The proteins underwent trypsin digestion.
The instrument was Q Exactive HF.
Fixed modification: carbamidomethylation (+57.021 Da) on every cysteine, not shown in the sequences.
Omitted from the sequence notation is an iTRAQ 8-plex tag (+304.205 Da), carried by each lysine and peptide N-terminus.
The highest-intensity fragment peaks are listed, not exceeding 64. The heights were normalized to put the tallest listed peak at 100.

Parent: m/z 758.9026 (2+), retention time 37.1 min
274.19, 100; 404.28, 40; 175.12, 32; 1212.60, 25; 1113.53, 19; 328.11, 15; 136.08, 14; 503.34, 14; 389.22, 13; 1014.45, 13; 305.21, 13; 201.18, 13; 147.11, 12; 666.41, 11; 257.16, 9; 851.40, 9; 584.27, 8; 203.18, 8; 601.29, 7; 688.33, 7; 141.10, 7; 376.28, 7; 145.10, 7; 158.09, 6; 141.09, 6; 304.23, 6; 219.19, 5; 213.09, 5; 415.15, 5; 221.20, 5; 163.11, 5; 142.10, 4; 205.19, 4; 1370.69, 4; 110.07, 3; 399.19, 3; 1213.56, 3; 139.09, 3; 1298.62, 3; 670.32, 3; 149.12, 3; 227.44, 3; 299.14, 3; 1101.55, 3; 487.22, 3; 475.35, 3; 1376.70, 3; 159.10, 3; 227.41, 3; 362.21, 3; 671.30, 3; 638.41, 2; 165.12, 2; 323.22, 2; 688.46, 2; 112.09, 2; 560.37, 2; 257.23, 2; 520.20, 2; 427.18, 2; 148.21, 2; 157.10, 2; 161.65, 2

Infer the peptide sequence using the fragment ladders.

Since the precursor at m/z 758.9026 has charge 2+, its neutral mass is 1515.791 Da.

With water plus a proton (19.018) as the starting point, the y ladder from the C-terminus reads:
y1 175.12: +156.10 = R
y2 274.19: +99.07 = V
y3 389.22: +115.03 = D
y5 601.29: +212.07 = maybe D + P; order not shown
y6 688.33: +87.04 = S
y7 851.40: +163.07 = Y
y8 1014.45: +163.05 = Y
y9 1113.53: +99.08 = V
Whole peptide (MH+) minus the last y ion: 403.27 = V with the terminal +304.21

In the b series, reading runs from the N-terminus and begins at a proton (1.007):
b1 404.28: +403.27 = V with the terminal +304.21
b2 503.34: +99.06 = V
b3 666.41: +163.07 = Y

Together the steps give VVYYS(212.07 Da)DVR, with each open stretch written as its mass.

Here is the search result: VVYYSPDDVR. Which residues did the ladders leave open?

The gap of 212.07 is PD, calculated 212.080.
Total: 1515.788 Da calculated, 1515.791 Da from the precursor.

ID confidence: near certain, 99%
Peak labels: y1 (175.12); y2 (274.19); y3 (389.22); y5 (601.29); y6 (688.33); y7 (851.40); y8 (1014.45); y9 (1113.53); b1 (404.28); b2 (503.34); b3 (666.41); y1-17 (158.09); y2-17 (257.16); y4-17 (487.22); y5-17 (584.27); y6-18 (670.32); y6-17 (671.30); a1 (376.28); a2 (475.35); a3 (638.41); int. PD (213.09); int. PDD (328.11); int. SPDD (415.15); int. PDDV (427.18); imm(R-17) (112.09); imm(Y) (136.08)